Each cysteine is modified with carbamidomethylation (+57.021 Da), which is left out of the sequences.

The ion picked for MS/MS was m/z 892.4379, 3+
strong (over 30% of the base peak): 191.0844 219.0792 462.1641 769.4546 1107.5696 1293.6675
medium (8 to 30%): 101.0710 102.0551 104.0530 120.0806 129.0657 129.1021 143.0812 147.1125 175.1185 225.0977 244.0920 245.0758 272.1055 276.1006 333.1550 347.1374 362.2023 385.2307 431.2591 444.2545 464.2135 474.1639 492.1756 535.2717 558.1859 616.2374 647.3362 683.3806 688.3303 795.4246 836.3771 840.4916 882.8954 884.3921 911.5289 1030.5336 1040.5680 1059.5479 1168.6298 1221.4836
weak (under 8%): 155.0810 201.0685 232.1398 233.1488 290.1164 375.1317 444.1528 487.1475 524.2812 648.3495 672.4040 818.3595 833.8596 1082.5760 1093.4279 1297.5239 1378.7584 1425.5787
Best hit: SMGADPGPPDEKDPLGAEAAPGALGQVK
Match probability: 99%
Could also be: nothing close
Modified residues: none
Formula: C114H183N31O41S
Precursor mass error: +0.4 ppm
Backbone bonds with an ion: 14 of 27
Source protein: Microprocessor complex subunit DGCR8 (DGCR8, Q8WYQ5)
Protein positions: 397-424
Species: Homo sapiens
Stretches of unproven order: S1-M2, P6-G7, P8-D13, P14-L15, G16-A17, G22-L24, G25-V27
Explained peaks:
| m/z | ion |
|---|---|
| 147.1125 | y1 |
| 431.2591 | y4 |
| 672.4040 | y7 |
| 769.4546 | y8 |
| 385.2307 | y8++ |
| 840.4916 | y9 |
| 911.5289 | y10 |
| 1040.5680 | y11 |
| 1168.6298 | y13 |
| 1378.7584 | y15 |
| 1030.5336 | y21++ |
| 1107.5696 | y23++ |
| 219.0792 | b2 |
| 276.1006 | b3 |
| 347.1374 | b4 |
| 462.1641 | b5 |
| 616.2374 | b7 |
| 1297.5239 | b13 |
| 818.3595 | b17++ |
| 882.8954 | b18++ |
| 129.1021 | y1-H2O |
| 201.0685 | b2-H2O |
| 444.1528 | b5-H2O |
| 191.0844 | a2 |
| 129.0657 | int(GA) |
| 143.0812 | int(AA) |
| 155.0810 | int(PG) |
| 244.0920 | int(GAD) |
| 245.0758 | int(DE) |
| 375.1317 | int(MGAD) |
| 464.2135 | int(PGPPD) |
| 524.2812 | int(PGALGQ) |
| 101.0710 | immonium Q |
| 102.0551 | immonium E |
| 104.0530 | immonium M |

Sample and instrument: Taxon: Homo sapiens. Sample details: method: strong cation exchange fractionation; extract: strong cation exchange peptide fraction; fraction: SCX fraction 3. The spectra were recorded with HCD fragmentation.